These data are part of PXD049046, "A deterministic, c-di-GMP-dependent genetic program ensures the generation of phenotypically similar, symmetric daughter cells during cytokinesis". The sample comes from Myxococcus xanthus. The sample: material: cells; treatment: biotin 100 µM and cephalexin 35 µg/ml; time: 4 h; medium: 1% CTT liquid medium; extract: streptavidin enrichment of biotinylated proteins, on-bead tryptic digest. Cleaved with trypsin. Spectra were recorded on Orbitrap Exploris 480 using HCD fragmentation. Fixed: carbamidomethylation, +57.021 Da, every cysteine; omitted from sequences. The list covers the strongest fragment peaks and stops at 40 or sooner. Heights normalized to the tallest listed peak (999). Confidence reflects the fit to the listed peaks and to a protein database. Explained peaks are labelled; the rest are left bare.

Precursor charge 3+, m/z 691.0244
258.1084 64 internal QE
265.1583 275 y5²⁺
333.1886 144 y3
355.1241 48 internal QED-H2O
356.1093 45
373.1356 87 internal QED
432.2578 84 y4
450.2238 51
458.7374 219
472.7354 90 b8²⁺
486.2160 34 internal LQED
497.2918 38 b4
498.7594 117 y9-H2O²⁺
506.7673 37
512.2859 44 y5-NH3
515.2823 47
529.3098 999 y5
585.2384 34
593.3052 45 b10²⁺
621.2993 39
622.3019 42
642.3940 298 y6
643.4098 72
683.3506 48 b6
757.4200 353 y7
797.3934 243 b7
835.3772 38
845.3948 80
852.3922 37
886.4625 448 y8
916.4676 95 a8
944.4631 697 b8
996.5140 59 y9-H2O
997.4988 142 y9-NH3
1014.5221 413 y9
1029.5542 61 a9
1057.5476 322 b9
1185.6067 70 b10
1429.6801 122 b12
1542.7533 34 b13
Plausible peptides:
  VLFHGENFLQEDLPVGTR [0.99]
Formula: C94H143N25O28 | Calculated monoisotopic mass: 2070.0534 Da | Precursor error: -1.0 ppm | Share of listed intensity explained: 88% | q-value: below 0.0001 | Measured neutral mass: 2070.051 Da | Residues whose order the peaks leave open: V1-H4, G5-E6, G16-R18